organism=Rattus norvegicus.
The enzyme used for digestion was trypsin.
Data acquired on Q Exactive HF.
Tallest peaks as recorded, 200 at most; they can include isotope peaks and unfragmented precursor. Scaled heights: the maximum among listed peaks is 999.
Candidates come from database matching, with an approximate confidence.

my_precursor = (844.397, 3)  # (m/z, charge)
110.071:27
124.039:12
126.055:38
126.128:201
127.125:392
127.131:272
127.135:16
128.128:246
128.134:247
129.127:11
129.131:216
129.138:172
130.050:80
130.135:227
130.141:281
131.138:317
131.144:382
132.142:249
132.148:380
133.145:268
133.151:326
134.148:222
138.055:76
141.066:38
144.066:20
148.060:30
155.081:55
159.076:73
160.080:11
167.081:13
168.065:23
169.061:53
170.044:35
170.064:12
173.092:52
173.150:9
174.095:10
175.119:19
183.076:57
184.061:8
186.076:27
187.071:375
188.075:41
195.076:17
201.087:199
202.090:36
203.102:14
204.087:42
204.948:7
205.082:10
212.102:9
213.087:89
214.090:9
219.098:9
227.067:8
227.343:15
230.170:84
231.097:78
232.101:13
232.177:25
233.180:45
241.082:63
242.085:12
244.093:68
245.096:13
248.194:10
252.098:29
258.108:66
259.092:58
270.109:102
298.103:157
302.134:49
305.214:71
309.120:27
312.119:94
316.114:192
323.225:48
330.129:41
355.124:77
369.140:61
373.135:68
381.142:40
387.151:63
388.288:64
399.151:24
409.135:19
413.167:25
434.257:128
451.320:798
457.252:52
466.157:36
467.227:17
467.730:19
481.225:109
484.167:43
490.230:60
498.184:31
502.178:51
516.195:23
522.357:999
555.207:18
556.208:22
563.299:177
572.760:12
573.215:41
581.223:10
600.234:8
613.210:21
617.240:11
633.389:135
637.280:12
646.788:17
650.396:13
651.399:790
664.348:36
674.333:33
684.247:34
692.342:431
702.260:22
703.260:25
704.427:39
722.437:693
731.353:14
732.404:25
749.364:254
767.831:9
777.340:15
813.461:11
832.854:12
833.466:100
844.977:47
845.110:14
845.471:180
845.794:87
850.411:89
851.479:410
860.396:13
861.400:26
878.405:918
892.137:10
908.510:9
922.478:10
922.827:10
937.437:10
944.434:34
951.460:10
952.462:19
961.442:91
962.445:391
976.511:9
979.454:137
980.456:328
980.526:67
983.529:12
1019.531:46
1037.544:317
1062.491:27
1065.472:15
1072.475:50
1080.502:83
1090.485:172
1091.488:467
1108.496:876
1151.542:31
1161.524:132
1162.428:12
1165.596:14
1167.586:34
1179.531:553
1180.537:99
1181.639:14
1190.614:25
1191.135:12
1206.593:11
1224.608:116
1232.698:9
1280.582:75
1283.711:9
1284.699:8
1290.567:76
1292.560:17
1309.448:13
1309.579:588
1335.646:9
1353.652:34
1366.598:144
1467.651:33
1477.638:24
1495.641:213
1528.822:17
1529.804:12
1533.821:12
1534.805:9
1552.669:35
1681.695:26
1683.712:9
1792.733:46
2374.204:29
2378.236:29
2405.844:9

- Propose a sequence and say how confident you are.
  (+304.21)-EEEGETEAEGEGEEAEAK(+304.21) [almost certain, 99%]

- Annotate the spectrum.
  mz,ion
451.32,y1
522.36,y2
651.40,y3
722.44,y4
851.48,y5
980.53,y6
1037.54,y7
434.26,b1
563.30,b2
692.34,b3
749.36,b4
878.41,b5
979.45,b6
1108.50,b7
1179.53,b8
633.39,y3-18
704.43,y4-18
833.47,y5-18
1019.53,y7-18
674.33,b3-18
731.35,b4-18
860.40,b5-18
961.44,b6-18
1090.49,b7-18
1161.52,b8-18
1290.57,b9-18
664.35,a3
850.41,a5
951.46,a6
1080.50,a7
1151.54,a8
159.08,internal-EG-28
169.06,internal-EG-18
173.09,internal-EA-28
183.08,internal-EA-18
187.07,internal-EG
201.09,internal-EA
203.10,internal-ET-28
213.09,internal-ET-18
231.10,internal-ET
241.08,internal-EE-18
244.09,internal-GEG
258.11,internal-AEG
259.09,internal-EE
298.10,internal-EEG-18
302.13,internal-TEA
312.12,internal-EAE-18
316.11,internal-EEG
330.13,internal-EAE
373.14,internal-EGEG
387.15,internal-EAEG
305.21,tag ion
126.13,tag reporter
127.13,tag reporter
127.13,tag reporter
127.14,tag reporter
128.13,tag reporter
128.13,tag reporter
129.13,tag reporter
129.13,tag reporter
129.14,tag reporter
130.14,tag reporter
130.14,tag reporter
131.14,tag reporter
131.14,tag reporter
132.14,tag reporter
132.15,tag reporter
133.15,tag reporter
133.15,tag reporter
134.15,tag reporter
160.08,internal-EG-28 iso1
170.06,internal-EG-18 iso1
174.10,internal-EA-28 iso1
188.08,internal-EG iso1
202.09,internal-EA iso1
214.09,internal-ET-18 iso1
232.10,internal-ET iso1
242.09,internal-EE-18 iso1
245.10,internal-GEG iso1
1180.54,b8 iso1

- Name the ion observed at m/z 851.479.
  mz=851.479; ion=y5; description=the last 5 residues (EAEAK), charge 1+

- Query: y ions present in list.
  y1, y2, y3, y4, y5, y6 and y7.

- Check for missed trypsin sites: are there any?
  Count: 0.

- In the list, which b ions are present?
  b1, b2, b3, b4, b5, b6, b7 and b8.